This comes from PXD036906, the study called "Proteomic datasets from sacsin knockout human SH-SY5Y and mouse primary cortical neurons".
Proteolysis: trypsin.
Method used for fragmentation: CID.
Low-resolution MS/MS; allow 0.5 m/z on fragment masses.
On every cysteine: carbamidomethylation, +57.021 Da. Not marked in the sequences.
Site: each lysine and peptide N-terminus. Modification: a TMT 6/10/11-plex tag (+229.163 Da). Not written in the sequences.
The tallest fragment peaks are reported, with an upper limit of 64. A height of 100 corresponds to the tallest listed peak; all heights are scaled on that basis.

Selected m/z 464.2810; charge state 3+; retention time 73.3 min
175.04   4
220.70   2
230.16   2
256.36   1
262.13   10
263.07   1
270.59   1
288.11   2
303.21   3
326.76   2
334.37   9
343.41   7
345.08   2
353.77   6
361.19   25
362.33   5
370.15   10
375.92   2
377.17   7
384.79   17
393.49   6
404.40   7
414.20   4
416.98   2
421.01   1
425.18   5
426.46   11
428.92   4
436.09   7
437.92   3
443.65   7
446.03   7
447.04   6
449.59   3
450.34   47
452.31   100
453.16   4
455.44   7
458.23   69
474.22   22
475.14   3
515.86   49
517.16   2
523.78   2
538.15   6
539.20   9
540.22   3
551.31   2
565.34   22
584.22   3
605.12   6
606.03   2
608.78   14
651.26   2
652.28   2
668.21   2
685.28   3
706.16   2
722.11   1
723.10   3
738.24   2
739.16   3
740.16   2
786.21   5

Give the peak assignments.
175.04 = y1 | 262.13 = y2 | 361.19 = y3 | 474.22 = y4 | 303.21 = y5^2 | 353.77 = y6^2 | 404.40 = y7^2 | 685.28 = b5 | 515.86 = b8^2 | 565.34 = b9^2 | 608.78 = b10^2 | 334.37 = b5-18^2 | 384.79 = b6-18^2 | 450.34 = b7-18^2 | 458.23 = prec-18^3 | 362.33 = y3 13C | 475.14 = y4 13C

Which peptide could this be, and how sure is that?
GAILTTMLVSR, very strong, 99%